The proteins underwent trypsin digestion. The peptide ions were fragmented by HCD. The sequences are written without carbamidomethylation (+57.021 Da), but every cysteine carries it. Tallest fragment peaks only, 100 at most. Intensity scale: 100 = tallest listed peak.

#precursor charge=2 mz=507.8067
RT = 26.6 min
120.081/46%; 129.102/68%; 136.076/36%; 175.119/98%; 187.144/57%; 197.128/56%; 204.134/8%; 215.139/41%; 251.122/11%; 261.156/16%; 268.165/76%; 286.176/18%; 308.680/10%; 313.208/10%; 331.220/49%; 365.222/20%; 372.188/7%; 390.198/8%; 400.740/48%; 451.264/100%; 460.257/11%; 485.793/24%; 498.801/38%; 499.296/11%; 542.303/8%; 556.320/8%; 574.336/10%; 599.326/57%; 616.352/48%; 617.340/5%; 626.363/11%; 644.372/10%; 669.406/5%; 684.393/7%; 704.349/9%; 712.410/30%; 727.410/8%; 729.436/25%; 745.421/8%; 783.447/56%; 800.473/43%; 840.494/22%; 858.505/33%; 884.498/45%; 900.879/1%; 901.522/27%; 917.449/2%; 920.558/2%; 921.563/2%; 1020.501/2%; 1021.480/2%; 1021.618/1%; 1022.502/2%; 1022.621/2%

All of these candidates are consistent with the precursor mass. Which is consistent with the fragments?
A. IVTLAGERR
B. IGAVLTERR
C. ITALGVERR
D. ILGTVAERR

Option C. Counting the matched b and y ions gives 7 for A, 7 for B, 14 for C and 7 for D.

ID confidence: 99%
What each peak is: y1 (175.119), a2 (187.144), b2-H2O (197.128), b2 (215.139), b3-H2O (268.165), b3 (286.176), y5++ (308.680), y2-H2O (313.208), y2 (331.220), y6++ (365.222), y7++ (400.740), y8++ (451.264), precursor-H2O++ (498.801), precursor-NH3++ (499.296), y4-NH3 (542.303), y5-NH3 (599.326), y5 (616.352), b7 (684.393), y6-NH3 (712.410), y6 (729.436), y7-NH3 (783.447), y7 (800.473), b8 (840.494), y8-NH3 (884.498), y8 (901.522)